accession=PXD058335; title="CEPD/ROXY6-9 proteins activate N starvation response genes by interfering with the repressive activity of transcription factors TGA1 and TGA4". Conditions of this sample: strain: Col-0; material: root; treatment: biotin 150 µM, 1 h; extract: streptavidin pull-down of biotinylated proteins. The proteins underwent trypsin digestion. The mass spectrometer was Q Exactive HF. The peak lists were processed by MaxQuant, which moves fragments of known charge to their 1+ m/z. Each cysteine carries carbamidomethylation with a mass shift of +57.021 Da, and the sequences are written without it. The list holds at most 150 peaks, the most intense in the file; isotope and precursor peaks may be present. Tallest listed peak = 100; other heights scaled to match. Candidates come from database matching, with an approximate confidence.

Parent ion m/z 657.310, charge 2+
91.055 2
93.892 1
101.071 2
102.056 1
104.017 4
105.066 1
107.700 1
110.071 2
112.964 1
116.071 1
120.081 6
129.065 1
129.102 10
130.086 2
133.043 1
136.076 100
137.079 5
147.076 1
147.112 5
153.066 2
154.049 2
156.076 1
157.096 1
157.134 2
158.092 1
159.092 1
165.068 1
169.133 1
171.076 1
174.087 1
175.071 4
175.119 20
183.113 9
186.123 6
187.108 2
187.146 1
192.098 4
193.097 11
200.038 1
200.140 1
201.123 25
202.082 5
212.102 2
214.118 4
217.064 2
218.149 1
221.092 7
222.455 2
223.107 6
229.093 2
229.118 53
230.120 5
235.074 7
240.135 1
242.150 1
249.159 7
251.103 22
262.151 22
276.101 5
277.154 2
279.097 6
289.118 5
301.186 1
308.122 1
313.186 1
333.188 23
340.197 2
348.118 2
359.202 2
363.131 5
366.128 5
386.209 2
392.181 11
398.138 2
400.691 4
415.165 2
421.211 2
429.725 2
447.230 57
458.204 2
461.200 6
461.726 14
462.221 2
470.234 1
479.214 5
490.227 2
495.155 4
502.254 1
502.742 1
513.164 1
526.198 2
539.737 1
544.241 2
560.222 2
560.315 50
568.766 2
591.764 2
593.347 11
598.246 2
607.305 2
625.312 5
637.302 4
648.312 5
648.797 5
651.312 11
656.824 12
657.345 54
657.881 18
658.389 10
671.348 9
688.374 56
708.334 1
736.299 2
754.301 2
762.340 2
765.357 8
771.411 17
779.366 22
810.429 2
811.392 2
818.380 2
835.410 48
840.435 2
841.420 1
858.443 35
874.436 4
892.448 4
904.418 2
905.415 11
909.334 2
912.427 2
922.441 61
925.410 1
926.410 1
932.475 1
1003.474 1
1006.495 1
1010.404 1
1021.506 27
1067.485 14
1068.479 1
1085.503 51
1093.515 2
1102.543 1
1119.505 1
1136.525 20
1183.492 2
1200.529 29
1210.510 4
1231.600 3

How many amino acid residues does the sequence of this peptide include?
Residues: 11.

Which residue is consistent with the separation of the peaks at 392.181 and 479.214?
The gap amounts to 87.033; the matching residue is serine (S) at residue mass 87.032.

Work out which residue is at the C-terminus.
Arginine (R)

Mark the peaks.
101.071	Q immonium
136.076	Y immonium
137.079	Y immonium isotope
158.092	y1-17
175.119	y1
201.123	a2
217.064	internal SM[+15.9949]-18
223.107	internal YS-28
229.118	b2
230.120	b2 isotope
235.074	internal SM[+15.9949]
242.150	internal QL
251.103	internal YS
262.151	y2
276.101	internal M[+15.9949]Q
279.097	internal DY
333.188	y3
348.118	internal DYS-18
363.131	internal SM[+15.9949]Q
366.128	internal DYS
392.181	b3
398.138	internal YSM[+15.9949]
429.725	y8-64^2+
447.230	y4
461.200	b4-18
461.726	y8^2+
479.214	b4
513.164	internal DYSM[+15.9949]
526.198	internal YSM[+15.9949]Q
560.315	y5
591.764	y10-18^2+
625.312	precursor-64^2+
648.312	precursor-18^2+
648.797	precursor-17^2+
671.348	y6-17
688.374	y6
736.299	b6-18
754.301	b6
771.411	y7-64
818.380	y7-17
835.410	y7
858.443	y8-64
905.415	y8-17
922.441	y8
1021.506	y9-64
1067.485	y9-18
1068.479	y9-18 isotope
1085.503	y9
1136.525	y10-64
1200.529	y10

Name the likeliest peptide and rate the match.
IDYSM[+15.9949]QLNASR
Confidence: firm

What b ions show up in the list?
b2, b3, b4 and b6.